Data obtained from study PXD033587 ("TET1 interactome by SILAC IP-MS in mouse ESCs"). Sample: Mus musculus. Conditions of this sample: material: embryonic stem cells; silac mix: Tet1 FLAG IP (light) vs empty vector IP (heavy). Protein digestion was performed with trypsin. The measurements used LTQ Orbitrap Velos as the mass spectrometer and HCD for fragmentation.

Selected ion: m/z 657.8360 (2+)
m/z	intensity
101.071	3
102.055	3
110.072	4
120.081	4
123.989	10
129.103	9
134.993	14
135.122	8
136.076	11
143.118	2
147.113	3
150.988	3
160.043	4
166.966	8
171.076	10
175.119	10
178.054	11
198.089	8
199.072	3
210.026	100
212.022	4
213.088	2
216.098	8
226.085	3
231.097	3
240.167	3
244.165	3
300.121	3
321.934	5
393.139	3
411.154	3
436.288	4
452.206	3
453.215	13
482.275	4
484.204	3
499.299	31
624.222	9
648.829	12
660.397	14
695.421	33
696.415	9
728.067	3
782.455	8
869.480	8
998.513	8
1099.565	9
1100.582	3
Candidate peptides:
#1 QSTESSPVPLNR: 0.99
Molecular formula: C54H91N17O21
Error: -0.1 ppm
Matched intensity: 34%
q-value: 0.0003
From protein: Bromodomain adjacent to zinc finger domain protein 1A (Baz1a, O88379)
Organism: Mus musculus
What each peak is: 101.071 [a1], 102.055 [E immonium], 175.119 [y1], 198.089 [b2-H2O], 199.072 [b2-NH3], 216.098 [b2], 300.121 [b3-NH3], 482.275 [y4-NH3], 499.299 [y4], 648.829 [parent-H2O²⁺], 695.421 [y6], 782.455 [y7], 869.480 [y8], 998.513 [y9], 1099.565 [y10]